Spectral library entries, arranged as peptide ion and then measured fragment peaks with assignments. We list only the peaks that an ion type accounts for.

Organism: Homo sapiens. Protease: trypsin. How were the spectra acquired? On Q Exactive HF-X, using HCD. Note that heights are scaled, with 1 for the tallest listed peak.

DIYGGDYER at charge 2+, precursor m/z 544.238
x=84.0449 y=0.17 <E-H2O immonium>, x=86.0970 y=0.83 <L/I immonium>, x=88.0400 y=0.10 <a1>,
x=102.0554 y=0.22 <E immonium>, x=112.0872 y=0.07 <R-NH3 immonium>, x=129.1131 y=0.05 <R immonium>,
x=136.0755 y=0.98 <Y immonium>, x=158.0921 y=0.06 <y1-NH3>, x=175.1188 y=0.40 <y1>,
x=201.1229 y=1.00 <a2>, x=229.1179 y=0.21 <b2>, x=430.1827 y=0.05 <y7++>,
x=467.2229 y=0.09 <y3>, x=639.2682 y=0.09 <y5>, x=696.2928 y=0.42 <y6>,
x=859.3561 y=0.44 <y7>
Posterior probability: 98%

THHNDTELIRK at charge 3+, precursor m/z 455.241
x=102.0554 y=0.26 <E immonium>, x=110.0717 y=0.55 <H immonium>, x=129.1024 y=1.00 <y1-H2O>,
x=130.0866 y=0.21 <y1-NH3>, x=147.1128 y=0.37 <y1>, x=203.1019 y=0.03 <int(TE-CO)>,
x=211.1198 y=0.07 <a2>, x=221.1021 y=0.03 <b2-H2O>, x=230.0762 y=0.03 <int(ND)>,
x=231.0968 y=0.05 <int(TE)>, x=239.1138 y=0.44 <b2>, x=245.6110 y=0.07 <b4++>,
x=252.1091 y=0.10 <int(HN)>, x=265.1946 y=0.17 <y4++>, x=275.1246 y=0.05 <int(HH)>,
x=286.1862 y=0.04 <y2-NH3>, x=294.1198 y=0.08 <b5-H2O++>, x=294.6141 y=0.06 <b5-NH3++>,
x=303.1246 y=0.65 <b5++>, x=303.2112 y=0.10 <y2>, x=320.7100 y=0.10 <y5-H2O++>,
x=344.6433 y=0.24 <b6-H2O++>, x=353.6486 y=0.18 <b6++>, x=358.1640 y=0.05 <b3-H2O>,
x=367.1352 y=0.12 <int(HND)>, x=376.1735 y=0.17 <b3>, x=380.2397 y=0.11 <y6++>,
x=383.2751 y=0.03 <int(LIR)>, x=409.1657 y=0.07 <b7-H2O++>, x=416.2985 y=0.37 <y3>,
x=418.1704 y=0.10 <b7++>, x=421.5579 y=0.12 <y10+++>, x=449.2371 y=0.09 <prec-H2O+++>,
x=494.7717 y=0.04 <y8++>, x=504.1941 y=0.04 <int(HHND)>, x=529.3818 y=0.58 <y4>,
x=554.3012 y=0.08 <y9-H2O++>, x=554.7919 y=0.11 <y9-NH3++>, x=563.3043 y=0.51 <y9++>,
x=587.2316 y=0.03 <b5-H2O>, x=605.2434 y=0.13 <b5>, x=631.8331 y=0.06 <y10++>,
x=640.4158 y=0.08 <y5-H2O>, x=641.4005 y=0.03 <y5-NH3>, x=658.4247 y=0.36 <y5>,
x=688.2797 y=0.07 <b6-H2O>, x=706.2902 y=0.05 <b6>, x=759.4730 y=0.13 <y6>,
x=835.3322 y=0.08 <b7>, x=874.5051 y=0.05 <y7>, x=988.5403 y=0.10 <y8>
Posterior probability: 99%

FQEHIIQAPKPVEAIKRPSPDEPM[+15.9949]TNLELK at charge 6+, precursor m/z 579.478
x=260.1964 y=0.80 <y2>, x=276.1347 y=0.32 <b2>, x=300.1555 y=0.19 <int(VEA)>,
x=314.1696 y=0.16 <int(EAI)>, x=371.2274 y=0.26 <y3-H2O>, x=389.2400 y=0.32 <y3>,
x=448.7321 y=0.23 <b7++>, x=472.2504 y=0.38 <y8-H2O++>, x=481.2525 y=0.43 <y8++>,
x=502.3213 y=0.49 <y4>, x=542.2355 y=0.35 <b4>, x=596.8302 y=0.56 <b10++>,
x=599.3302 y=0.17 <y5-NH3>, x=616.3683 y=0.38 <y5>, x=655.3125 y=0.37 <b5>,
x=717.4127 y=1.00 <y6>, x=740.4043 y=0.25 <a6>, x=759.4034 y=0.19 <b13++>,
x=768.4027 y=0.32 <b6>, x=794.7751 y=0.43 <b21+++>, x=794.9353 y=0.21 <b14++>,
x=837.7834 y=0.37 <b22+++>, x=846.4346 y=0.15 <y7-H2O>, x=864.4565 y=0.25 <y7>,
x=896.4546 y=0.22 <b7>, x=967.5034 y=0.28 <b8>
Posterior probability: 99%

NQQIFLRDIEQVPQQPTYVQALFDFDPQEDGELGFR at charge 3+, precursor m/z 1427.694
x=322.1835 y=0.02 <y2>, x=344.1573 y=0.03 <int(PTY-H2O)>, x=354.1320 y=0.02 <b3-NH3>,
x=354.1765 y=0.30 <int(PQQ)>, x=362.1694 y=0.03 <int(PTY)>, x=371.1660 y=0.07 <b3>,
x=379.2084 y=0.11 <y3>, x=453.2444 y=0.02 <int(QVPQ)>, x=461.2373 y=0.04 <int(PTYV)>,
x=484.2501 y=0.03 <b4>, x=492.2923 y=0.07 <y4>, x=552.2712 y=0.02 <int(PQQPT)>,
x=589.2941 y=0.05 <int(PTYVQ)>, x=660.3349 y=0.07 <y6-H2O>, x=678.3553 y=0.22 <y6>,
x=693.3563 y=0.05 <b11++>, x=715.3358 y=0.06 <int(PQQPTY)>, x=793.3702 y=0.06 <y7>,
x=919.4683 y=0.03 <b15++>, x=922.4196 y=0.04 <y8>, x=1015.5233 y=0.05 <b8>,
x=1128.6162 y=0.06 <b9>, x=1147.5334 y=0.76 <y10>, x=1222.5557 y=0.03 <y21++>,
x=1257.6552 y=0.11 <b10>, x=1262.5604 y=0.16 <y11>, x=1277.5881 y=0.02 <y22-H2O++>,
x=1385.7048 y=0.14 <b11>, x=1389.6765 y=0.04 <y35+++>, x=1390.6354 y=0.04 <y24-NH3++>,
x=1399.1693 y=0.14 <y24++>, x=1409.6190 y=0.16 <y12>, x=1456.7875 y=0.27 <a12>,
x=1467.7330 y=0.05 <b12-NH3>, x=1484.7794 y=1.00 <b12>, x=1524.6438 y=0.20 <y13>,
x=1654.7217 y=0.02 <y14-NH3>, x=1671.7216 y=0.21 <y14>, x=1709.8735 y=0.06 <b14>,
x=1784.7949 y=0.11 <y15>, x=1809.9489 y=0.03 <a15>, x=1837.9489 y=0.20 <b15>,
x=1855.8330 y=0.11 <y16>, x=1966.8439 y=0.03 <y17-NH3>, x=1983.9064 y=0.08 <y17>,
x=2082.9351 y=0.05 <y18>, x=2444.1011 y=0.05 <y21>
Posterior probability: 99%

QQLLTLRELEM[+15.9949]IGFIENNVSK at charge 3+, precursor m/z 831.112
x=234.1442 y=0.43 <y2>, x=239.1135 y=0.24 <b2-H2O>, x=240.0961 y=0.49 <b2-NH3>,
x=257.1235 y=0.37 <b2>, x=353.1794 y=0.65 <b3-NH3>, x=370.2090 y=0.19 <b3>,
x=466.2631 y=0.19 <b4-NH3>, x=561.2969 y=0.29 <y5>, x=604.3377 y=0.19 <b10-NH3++>,
x=677.3545 y=0.33 <b11-H2O++>, x=690.3400 y=0.48 <y6>, x=803.4253 y=0.51 <y7>,
x=825.1091 y=0.78 <prec-H2O+++>, x=889.4393 y=0.41 <y15-NH3++>, x=950.4975 y=0.48 <y8>,
x=954.4882 y=0.23 <y16++>, x=1005.0161 y=0.32 <y17++>, x=1007.5106 y=1.00 <y9>,
x=1061.5708 y=0.40 <y18++>, x=1071.5286 y=0.28 <b18-NH3++>, x=1086.0969 y=0.26 <y19-CH4SO++>,
x=1118.1135 y=0.57 <y19++>, x=1120.5853 y=0.23 <y10>, x=1207.6455 y=0.34 <b10-NH3>,
x=1354.6938 y=0.23 <b11-NH3>
Posterior probability: 99%

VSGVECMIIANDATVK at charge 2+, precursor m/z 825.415
x=129.1022 y=1.00 <y1-H2O>, x=130.0858 y=0.19 <y1-NH3>, x=147.1127 y=0.35 <y1>,
x=159.1126 y=0.12 <a2>, x=169.0959 y=0.06 <b2-H2O>, x=187.1078 y=0.20 <b2>,
x=226.1182 y=0.45 <b3-H2O>, x=244.1279 y=0.41 <b3>, x=246.1804 y=0.07 <y2>,
x=286.1379 y=0.06 <int(GVE)>, x=298.2119 y=0.06 <int(IIA)>, x=315.2018 y=0.38 <a4>,
x=343.1954 y=0.15 <b4>, x=347.2296 y=0.10 <y3>, x=364.0993 y=0.07 <int(ECM)>,
x=373.1694 y=0.14 <int(SGVE)>, x=418.2618 y=0.12 <y4>, x=533.2878 y=0.07 <y5>,
x=575.2496 y=0.06 <b6>, x=647.3393 y=0.21 <y6>, x=706.2840 y=0.07 <b7>,
x=718.3744 y=0.43 <y7>, x=819.3809 y=0.08 <b8>, x=831.4539 y=0.60 <y8>,
x=944.5458 y=0.33 <y9>, x=1075.5752 y=0.21 <y10>, x=1178.5890 y=0.37 <y11>,
x=1307.6350 y=0.44 <y12>, x=1463.7028 y=0.07 <y14>
Posterior probability: 99%